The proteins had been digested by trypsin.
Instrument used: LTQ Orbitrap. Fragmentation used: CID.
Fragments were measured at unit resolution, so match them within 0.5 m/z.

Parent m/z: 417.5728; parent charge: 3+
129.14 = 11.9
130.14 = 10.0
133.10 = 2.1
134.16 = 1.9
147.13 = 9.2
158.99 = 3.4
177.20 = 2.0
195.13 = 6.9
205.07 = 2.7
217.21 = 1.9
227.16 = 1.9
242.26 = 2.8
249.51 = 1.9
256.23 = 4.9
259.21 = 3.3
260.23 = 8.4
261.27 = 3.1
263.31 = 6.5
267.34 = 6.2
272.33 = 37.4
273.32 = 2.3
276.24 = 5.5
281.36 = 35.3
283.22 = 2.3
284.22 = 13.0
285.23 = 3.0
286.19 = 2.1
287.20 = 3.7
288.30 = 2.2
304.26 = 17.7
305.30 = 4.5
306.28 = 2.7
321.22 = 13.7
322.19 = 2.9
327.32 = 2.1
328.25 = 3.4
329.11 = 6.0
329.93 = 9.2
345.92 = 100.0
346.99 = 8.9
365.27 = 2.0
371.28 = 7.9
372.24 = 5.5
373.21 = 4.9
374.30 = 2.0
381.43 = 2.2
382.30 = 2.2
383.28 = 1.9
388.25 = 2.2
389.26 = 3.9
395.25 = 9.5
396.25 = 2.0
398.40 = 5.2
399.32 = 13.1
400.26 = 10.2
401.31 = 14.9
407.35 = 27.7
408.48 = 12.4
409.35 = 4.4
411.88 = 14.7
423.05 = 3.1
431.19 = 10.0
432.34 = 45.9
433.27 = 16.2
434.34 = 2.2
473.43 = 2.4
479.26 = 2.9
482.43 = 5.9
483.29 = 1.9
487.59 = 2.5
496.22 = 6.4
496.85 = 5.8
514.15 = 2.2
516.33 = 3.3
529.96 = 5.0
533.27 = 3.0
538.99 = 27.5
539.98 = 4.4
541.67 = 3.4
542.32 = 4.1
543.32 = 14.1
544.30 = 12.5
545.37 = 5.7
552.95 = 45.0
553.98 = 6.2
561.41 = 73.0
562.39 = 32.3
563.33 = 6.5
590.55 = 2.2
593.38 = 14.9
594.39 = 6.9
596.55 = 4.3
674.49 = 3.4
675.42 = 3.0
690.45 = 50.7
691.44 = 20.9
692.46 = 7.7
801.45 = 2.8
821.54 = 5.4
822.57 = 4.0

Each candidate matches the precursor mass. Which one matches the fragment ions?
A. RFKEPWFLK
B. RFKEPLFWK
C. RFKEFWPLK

Best fit: A
Number of matched b and y ions: 15 for A, 10 for B and 13 for C.

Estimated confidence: almost certain
Ions assigned: a1 or y1-H2O 129.14, y1 147.13, y2-H2O 242.26, y2 260.23, b4-H2O²⁺ 272.33, a2 276.24, b4²⁺ 281.36, b2-NH3 287.20, b2 304.26, b5²⁺ 329.93, y5²⁺ 345.92, y6-H2O²⁺ 401.31, y3 407.35, prec-H2O³⁺ 411.88, b3 432.34, b3 13C 433.27, y8-H2O²⁺ 538.99, b4-H2O 543.32, b8²⁺ 552.95, b4 561.41, b4 13C 562.39, y4 593.38, y4 13C 594.39, y5 690.45, y5 13C 691.44